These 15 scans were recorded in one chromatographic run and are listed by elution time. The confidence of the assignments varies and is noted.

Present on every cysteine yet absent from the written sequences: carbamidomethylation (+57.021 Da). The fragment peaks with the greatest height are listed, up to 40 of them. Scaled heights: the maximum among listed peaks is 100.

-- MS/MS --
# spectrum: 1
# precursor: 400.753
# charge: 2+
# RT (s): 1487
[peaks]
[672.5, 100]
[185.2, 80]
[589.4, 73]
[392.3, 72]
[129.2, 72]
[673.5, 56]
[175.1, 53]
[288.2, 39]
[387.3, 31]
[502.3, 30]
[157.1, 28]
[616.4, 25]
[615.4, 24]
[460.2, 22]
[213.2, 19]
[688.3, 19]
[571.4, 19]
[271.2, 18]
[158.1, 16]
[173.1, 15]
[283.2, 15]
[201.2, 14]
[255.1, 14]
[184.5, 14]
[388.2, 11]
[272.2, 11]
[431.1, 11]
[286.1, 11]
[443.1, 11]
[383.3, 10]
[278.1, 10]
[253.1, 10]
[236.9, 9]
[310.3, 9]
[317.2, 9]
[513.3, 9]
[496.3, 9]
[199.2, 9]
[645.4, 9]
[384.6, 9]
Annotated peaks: [(175.1, "y1"), (288.2, "y2"), (387.3, "y3"), (502.3, "y4"), (615.4, "y5"), (672.5, "y6"), (513.3, "b5"), (157.1, "y1-18"), (496.3, "b5-17"), (271.2, "a3 or y2-17"), (388.2, "y3+i"), (673.5, "y6+i")]
Proposed peptides: {"KGLDVLR": "secure"}
Modified residues: none | Chemical formula: C35H65N11O10 | Protein's organism: Methylorubrum extorquens

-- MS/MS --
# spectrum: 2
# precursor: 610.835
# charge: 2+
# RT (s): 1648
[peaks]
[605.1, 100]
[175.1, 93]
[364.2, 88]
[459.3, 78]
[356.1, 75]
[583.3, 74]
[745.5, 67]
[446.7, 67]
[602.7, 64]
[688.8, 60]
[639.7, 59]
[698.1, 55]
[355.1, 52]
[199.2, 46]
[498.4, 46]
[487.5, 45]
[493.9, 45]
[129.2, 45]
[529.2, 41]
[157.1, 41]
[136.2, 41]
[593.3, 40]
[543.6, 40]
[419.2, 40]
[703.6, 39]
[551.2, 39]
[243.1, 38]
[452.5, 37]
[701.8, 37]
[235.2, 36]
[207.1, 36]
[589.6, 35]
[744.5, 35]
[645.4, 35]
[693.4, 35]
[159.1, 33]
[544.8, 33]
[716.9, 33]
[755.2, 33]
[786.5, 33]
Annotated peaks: [(175.1, "y1"), (459.3, "y4"), (645.4, "y6"), (744.5, "y7"), (493.9, "y9^2"), (235.2, "b2"), (364.2, "b3"), (157.1, "y1-18"), (207.1, "a2")]
Proposed peptides: {"YAEIVADKGVR": "probable"}
Modified residues: none | Chemical formula: C54H89N15O17

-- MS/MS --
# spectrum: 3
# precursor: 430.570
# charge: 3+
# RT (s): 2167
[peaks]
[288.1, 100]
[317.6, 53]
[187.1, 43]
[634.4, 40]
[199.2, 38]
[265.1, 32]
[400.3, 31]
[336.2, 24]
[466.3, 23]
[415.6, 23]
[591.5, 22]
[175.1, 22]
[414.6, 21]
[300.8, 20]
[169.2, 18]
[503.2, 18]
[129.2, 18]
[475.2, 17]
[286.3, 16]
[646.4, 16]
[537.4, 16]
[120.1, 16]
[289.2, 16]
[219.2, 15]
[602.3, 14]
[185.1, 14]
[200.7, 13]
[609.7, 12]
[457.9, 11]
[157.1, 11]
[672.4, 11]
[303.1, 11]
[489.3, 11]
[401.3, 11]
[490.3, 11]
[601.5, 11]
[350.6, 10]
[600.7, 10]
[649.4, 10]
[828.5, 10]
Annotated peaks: [(175.1, "y1"), (288.1, "y2"), (591.5, "y5"), (129.2, "b2"), (503.2, "b5"), (300.8, "b6^2"), (350.6, "b7^2"), (157.1, "y1-18"), (120.1, "imm(F)")]
Proposed peptides: {"AGFRAPVTSDIR": "probable"}
Modified residues: none | Chemical formula: C56H92N18O17 | Protein's organism: Methylorubrum extorquens

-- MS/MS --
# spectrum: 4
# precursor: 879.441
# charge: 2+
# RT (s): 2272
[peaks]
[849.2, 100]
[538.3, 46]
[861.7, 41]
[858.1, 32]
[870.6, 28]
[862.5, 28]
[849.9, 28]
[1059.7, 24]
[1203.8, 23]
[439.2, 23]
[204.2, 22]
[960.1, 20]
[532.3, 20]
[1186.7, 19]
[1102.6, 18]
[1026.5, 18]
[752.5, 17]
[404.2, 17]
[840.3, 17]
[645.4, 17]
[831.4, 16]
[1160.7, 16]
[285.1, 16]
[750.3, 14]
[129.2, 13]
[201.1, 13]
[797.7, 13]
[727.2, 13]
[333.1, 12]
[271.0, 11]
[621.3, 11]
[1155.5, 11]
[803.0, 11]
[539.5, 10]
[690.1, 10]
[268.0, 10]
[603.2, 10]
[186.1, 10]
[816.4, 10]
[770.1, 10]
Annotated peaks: no ion series assigned
Proposed peptides: unidentified

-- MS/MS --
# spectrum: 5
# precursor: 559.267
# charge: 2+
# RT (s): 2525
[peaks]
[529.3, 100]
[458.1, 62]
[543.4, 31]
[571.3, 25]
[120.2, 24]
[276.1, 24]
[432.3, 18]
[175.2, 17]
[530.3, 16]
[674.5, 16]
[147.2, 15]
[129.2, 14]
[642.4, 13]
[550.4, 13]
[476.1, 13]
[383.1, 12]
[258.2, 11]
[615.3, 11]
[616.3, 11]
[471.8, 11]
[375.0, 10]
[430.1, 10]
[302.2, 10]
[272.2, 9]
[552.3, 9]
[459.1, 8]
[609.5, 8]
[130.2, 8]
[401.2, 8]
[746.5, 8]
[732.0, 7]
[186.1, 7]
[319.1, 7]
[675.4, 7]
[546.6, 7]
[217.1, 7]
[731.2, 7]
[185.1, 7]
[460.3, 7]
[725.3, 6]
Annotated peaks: no ion series assigned
Proposed peptides: unknown

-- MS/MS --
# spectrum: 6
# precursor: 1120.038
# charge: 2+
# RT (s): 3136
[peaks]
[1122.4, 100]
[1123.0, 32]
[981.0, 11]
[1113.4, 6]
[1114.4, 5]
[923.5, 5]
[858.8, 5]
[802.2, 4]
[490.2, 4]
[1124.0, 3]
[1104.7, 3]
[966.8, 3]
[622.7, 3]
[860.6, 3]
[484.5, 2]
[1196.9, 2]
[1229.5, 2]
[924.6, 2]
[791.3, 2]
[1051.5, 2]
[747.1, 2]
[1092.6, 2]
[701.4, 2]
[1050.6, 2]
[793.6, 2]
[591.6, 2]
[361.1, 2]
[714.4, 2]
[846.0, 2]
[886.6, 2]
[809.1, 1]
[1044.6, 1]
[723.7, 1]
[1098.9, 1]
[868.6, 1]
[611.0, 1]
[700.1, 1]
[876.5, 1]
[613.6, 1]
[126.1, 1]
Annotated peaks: no ion series assigned
Proposed peptides: no confident match

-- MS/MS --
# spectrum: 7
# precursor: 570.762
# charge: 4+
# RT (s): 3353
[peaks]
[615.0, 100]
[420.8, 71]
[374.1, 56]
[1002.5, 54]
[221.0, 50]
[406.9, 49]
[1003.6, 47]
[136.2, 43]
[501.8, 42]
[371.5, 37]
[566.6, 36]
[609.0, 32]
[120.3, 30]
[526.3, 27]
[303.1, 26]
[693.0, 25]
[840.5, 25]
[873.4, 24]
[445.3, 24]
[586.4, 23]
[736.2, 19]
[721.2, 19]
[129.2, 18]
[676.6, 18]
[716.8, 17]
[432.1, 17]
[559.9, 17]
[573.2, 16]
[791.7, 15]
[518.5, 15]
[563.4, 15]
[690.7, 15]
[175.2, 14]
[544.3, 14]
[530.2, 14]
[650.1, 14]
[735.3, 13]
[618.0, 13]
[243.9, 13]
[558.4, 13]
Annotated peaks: no ion series assigned
Proposed peptides: no confident match

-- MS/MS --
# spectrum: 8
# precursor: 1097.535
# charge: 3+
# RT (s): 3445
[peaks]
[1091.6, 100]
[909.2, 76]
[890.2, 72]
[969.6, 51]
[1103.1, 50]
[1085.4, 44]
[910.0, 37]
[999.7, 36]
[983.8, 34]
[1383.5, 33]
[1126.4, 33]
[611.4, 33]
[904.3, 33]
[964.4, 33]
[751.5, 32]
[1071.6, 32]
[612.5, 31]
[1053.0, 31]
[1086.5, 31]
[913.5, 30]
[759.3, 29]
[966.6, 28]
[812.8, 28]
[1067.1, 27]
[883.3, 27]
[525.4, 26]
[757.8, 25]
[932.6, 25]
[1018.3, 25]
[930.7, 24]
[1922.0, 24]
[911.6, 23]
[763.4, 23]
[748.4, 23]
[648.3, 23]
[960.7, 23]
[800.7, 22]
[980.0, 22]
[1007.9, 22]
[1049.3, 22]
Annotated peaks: no ion series assigned
Proposed peptides: unassigned

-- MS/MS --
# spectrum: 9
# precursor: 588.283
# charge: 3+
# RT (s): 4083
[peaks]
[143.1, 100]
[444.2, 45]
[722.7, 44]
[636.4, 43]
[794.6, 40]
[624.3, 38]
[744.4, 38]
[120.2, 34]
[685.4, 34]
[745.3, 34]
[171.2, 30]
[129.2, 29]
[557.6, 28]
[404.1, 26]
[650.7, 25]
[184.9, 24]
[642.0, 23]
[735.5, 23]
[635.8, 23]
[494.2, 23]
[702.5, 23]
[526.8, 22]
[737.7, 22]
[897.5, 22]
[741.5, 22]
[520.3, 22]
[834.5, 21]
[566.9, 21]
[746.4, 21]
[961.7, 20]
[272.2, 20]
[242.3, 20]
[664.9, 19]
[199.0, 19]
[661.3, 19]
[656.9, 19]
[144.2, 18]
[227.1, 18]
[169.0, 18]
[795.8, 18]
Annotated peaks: no ion series assigned
Proposed peptides: unidentified

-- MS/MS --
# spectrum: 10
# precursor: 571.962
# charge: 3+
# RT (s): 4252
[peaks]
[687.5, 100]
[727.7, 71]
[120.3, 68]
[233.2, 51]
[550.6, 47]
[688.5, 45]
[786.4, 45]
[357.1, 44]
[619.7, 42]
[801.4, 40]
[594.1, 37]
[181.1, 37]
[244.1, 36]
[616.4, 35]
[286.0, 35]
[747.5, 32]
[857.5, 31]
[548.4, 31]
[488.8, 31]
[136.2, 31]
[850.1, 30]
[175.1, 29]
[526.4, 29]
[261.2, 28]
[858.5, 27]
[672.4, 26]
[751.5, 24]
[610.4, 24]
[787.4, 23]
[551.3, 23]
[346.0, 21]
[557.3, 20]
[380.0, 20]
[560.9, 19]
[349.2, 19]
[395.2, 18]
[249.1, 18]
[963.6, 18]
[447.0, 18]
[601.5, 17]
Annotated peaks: no ion series assigned
Proposed peptides: unknown

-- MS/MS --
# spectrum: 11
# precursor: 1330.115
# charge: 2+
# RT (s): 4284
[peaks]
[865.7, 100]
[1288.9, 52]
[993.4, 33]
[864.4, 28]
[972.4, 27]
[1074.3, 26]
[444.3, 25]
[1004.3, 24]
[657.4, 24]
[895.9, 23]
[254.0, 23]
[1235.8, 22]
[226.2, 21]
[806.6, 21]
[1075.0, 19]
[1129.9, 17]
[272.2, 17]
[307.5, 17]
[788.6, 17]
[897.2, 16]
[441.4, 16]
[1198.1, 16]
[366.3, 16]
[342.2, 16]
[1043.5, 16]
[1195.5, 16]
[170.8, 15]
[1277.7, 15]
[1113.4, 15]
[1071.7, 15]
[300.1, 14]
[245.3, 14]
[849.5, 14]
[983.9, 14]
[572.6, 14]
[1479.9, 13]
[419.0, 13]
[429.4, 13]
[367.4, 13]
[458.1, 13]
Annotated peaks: no ion series assigned
Proposed peptides: none found

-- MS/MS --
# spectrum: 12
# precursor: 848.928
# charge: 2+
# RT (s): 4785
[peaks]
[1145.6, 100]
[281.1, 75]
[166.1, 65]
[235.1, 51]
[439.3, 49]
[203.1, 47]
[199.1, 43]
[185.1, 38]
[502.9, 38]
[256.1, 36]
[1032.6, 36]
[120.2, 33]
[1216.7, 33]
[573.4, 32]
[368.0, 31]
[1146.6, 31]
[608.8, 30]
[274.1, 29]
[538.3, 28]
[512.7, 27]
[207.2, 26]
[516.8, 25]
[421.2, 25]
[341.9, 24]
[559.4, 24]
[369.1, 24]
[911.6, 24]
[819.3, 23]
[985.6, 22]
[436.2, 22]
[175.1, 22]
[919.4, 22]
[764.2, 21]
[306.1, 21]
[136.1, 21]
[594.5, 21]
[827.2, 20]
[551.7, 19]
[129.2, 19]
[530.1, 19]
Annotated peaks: no ion series assigned
Proposed peptides: none found

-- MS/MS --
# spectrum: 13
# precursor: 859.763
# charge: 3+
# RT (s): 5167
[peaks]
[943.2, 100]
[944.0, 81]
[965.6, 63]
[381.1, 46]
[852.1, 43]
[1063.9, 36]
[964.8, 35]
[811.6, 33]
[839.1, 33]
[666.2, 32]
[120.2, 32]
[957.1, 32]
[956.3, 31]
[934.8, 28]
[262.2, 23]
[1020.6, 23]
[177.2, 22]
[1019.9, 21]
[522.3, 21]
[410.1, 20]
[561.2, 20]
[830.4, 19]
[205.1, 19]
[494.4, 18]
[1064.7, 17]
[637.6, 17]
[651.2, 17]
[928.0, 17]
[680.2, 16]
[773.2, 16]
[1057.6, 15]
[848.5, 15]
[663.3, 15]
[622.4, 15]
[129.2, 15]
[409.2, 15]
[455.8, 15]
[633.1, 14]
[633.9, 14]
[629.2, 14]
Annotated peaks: no ion series assigned
Proposed peptides: unassigned

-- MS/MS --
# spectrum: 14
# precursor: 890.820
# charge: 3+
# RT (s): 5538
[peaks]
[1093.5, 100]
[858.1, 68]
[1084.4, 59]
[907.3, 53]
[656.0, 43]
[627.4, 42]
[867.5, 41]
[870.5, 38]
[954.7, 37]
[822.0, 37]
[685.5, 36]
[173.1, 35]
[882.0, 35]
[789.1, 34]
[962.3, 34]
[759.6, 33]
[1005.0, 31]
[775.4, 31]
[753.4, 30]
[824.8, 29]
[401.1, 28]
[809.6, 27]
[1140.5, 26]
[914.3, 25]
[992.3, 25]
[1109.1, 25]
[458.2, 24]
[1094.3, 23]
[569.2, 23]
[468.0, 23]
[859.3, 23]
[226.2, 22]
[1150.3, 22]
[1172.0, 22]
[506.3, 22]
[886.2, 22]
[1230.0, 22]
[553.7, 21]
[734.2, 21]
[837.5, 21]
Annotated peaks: [(506.3, "y4"), (907.3, "y17^2"), (1093.5, "y21^2"), (173.1, "b2"), (734.2, "y13-18^2"), (226.2, "b3-18")]
Proposed peptides: {"TAAELGTLTVAGTGERIPTLPDFLAR": "uncertain"}

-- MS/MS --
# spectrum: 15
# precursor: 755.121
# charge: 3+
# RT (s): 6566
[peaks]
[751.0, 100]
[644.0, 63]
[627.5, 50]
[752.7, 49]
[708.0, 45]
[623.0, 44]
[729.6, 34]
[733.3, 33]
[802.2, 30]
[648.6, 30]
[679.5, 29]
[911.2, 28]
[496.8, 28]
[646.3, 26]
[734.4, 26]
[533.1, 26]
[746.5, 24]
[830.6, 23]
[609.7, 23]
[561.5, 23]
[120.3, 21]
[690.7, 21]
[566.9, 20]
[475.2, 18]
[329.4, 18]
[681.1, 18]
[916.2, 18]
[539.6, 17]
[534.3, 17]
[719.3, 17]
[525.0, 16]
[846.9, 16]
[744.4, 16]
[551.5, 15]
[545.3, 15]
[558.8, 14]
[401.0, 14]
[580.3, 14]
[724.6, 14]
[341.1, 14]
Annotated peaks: no ion series assigned
Proposed peptides: unassigned

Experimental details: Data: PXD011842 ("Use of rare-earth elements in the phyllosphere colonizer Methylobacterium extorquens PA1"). The biological source of the sample is Methylorubrum extorquens PA1. The sample: strain: PA1; material: bacterial cells. Cleavage enzyme: trypsin. Fragmentation by HCD; spectra measured on Orbitrap Fusion. Fragments were measured at unit resolution, so match them within 0.5 m/z.